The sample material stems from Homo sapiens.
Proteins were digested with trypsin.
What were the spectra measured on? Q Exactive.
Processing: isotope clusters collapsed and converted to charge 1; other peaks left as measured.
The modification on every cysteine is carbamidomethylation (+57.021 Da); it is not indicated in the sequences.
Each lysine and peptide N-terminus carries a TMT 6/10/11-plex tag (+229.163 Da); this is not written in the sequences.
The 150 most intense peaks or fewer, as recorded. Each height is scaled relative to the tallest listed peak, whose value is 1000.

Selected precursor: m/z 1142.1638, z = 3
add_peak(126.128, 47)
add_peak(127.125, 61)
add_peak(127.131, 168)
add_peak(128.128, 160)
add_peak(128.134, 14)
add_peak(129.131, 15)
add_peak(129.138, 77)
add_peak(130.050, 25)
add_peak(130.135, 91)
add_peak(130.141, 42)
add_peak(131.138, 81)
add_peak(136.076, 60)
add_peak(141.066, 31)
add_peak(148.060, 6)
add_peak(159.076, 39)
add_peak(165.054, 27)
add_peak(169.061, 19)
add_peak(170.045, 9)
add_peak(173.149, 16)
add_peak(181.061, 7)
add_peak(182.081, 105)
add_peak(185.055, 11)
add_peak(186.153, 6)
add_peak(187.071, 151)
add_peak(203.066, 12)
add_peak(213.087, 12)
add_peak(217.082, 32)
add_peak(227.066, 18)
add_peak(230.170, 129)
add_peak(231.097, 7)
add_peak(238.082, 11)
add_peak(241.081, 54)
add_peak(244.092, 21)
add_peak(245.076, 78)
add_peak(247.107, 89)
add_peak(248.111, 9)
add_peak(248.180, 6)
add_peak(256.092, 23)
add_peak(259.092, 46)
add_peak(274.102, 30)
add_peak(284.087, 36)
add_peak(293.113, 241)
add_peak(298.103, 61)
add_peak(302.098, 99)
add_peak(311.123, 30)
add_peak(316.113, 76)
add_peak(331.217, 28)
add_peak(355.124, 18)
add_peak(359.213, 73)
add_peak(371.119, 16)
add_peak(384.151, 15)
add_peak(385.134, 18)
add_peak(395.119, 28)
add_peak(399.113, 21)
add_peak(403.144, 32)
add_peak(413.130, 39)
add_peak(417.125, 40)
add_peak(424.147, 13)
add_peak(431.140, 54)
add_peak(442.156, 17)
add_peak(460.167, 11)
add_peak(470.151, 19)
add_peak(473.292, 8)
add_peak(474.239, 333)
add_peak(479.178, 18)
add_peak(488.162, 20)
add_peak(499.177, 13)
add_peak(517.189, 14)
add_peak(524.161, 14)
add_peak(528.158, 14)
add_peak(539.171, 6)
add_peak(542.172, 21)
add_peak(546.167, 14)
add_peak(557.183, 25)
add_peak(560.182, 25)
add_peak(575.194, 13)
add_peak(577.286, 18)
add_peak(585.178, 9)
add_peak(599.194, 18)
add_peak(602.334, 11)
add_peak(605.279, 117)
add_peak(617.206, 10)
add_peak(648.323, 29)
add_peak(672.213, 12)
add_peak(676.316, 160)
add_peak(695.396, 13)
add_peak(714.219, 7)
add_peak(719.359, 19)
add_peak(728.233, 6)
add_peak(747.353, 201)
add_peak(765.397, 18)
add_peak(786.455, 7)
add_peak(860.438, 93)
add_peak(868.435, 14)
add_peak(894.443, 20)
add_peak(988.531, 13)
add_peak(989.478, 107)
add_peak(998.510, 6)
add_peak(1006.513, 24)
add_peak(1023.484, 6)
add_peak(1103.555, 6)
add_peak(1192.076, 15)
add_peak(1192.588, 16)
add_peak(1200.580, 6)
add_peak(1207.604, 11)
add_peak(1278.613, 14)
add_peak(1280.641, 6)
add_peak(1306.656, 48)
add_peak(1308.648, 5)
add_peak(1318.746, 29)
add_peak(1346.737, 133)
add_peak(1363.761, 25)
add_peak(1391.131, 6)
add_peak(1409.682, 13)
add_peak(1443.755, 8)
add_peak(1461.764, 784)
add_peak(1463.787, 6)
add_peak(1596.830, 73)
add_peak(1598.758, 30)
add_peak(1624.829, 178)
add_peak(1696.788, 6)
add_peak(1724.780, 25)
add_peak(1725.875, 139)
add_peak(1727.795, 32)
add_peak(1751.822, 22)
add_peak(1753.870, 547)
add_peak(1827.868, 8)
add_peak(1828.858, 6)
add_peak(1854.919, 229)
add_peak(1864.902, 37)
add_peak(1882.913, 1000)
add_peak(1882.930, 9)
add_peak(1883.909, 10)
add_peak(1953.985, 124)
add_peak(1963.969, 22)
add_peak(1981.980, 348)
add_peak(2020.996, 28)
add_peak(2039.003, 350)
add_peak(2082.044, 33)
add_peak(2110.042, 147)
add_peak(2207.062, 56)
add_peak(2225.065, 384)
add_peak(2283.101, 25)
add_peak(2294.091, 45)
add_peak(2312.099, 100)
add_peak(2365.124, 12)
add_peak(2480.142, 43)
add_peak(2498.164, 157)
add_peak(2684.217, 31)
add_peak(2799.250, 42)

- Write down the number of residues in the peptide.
  27 residues.

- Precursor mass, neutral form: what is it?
  3423.470 Da = 3 × (m/z − 1.00728).

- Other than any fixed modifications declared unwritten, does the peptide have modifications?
  No modification to report.

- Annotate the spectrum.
  182.081 is y1 +Y; 311.123 is y2 +E; 359.213 is b1 +E; 474.239 is b2 +D; 605.279 is b3 +M; 676.316 is b4 +A; 747.353 is b5 +A; 860.438 is b6 +L; 989.478 is b7 +E; 1346.737 is b8 +K; 1461.764 is b9 +D; 1624.829 is b10 +Y; 1753.870 is b11 +E; 1882.913 is b12 +E; 1981.980 is b13 +V; 2039.003 is b14 +G; 2110.042 is b15 +A; 2225.065 is b16 +D; 2312.099 is b17 +S; 1192.076 is b18^2 +A; 2498.164 is b19 +D; 2684.217 is b21 +GE; 2799.250 is b22 +D; 293.113 is y2-H2O; 479.178 is y4-H2O; 1443.755 is b9-H2O; 868.435 is b11-H2O^2; 1864.902 is b12-H2O; 1963.969 is b13-H2O; 2020.996 is b14-H2O; 2207.062 is b16-H2O; 2294.091 is b17-H2O; 2365.124 is b18-H2O; 2480.142 is b19-H2O; 1391.131 is b22-H2O^2; 331.217 is a1; 577.286 is a3; 648.323 is a4; 719.359 is a5; 1318.746 is a8; 1596.830 is a10; 1725.875 is a11; 1854.919 is a12; 1953.985 is a13; 2082.044 is a15; 141.066 is internal-SA-H2O; 159.076 is internal-SA; 185.055 is internal-DS-H2O; 187.071 is internal-AD; 203.066 is internal-DS; 217.082 is internal-ED-CO; 227.066 is internal-ED-H2O; 231.097 is internal-EE-CO; 241.081 is internal-EE-H2O; 244.092 is internal-GAD; 245.076 is internal-ED; 256.092 is internal-ADS-H2O; 259.092 is internal-EE; 274.102 is internal-ADS; 284.087 is internal-DGE-H2O; 298.103 is internal-EGE-H2O; 302.098 is internal-DGE; 316.113 is internal-EGE; 417.125 is internal-DGED; 431.140 is internal-GEDE; 473.292 is internal-KD; 602.334 is internal-EKD; 765.397 is internal-EKDY; 136.076 is Y immonium; 230.170 is cleaved tag; 126.128 is tag reporter; 127.125 is tag reporter; 127.131 is tag reporter; 128.128 is tag reporter; 128.134 is tag reporter; 129.131 is tag reporter; 129.138 is tag reporter; 130.135 is tag reporter; 130.141 is tag reporter; 131.138 is tag reporter; 1192.588 is b18^2 iso1; 1883.909 is b12 iso1

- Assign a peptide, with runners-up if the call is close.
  {"EDMAALEKDYEEVGADSADGEDEGEEY": "almost certain"}

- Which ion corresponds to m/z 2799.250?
  m/z: 2799.250 | Ion: b22 | Description: the first 22 residues (EDMAALEKDYEEVGADSADGED), charge 1+

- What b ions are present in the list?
  b1, b2, b3, b4, b5, b6, b7, b8, b9, b10, b11, b12, b13, b14, b15, b16, b17, b18, b19, b21 and b22.

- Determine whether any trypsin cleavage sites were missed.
  Missed sites: 1, after K8.

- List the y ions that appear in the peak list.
  y1 and y2.